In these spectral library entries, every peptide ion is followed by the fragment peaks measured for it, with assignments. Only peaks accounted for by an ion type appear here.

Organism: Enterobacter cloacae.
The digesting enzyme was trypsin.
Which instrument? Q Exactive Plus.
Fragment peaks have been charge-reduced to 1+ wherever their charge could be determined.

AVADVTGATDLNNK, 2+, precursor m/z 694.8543
129.103 10 y1-18
143.118 65 a2
171.113 65 b2
201.124 6 int VT
242.150 10 b3
261.156 8 y2
286.140 23 int VAD
357.177 55 b4
375.199 17 y3
385.209 5 int VADV
387.188 7 int ADVT
428.251 10 a5
456.247 7 b5
488.283 14 y4
603.309 10 y5
704.359 19 y6
775.395 13 y7
832.417 63 y8
916.439 8 y9-17
933.464 100 y9
1032.532 21 y10
1147.557 19 y11
1218.596 33 y12
How sure: 99%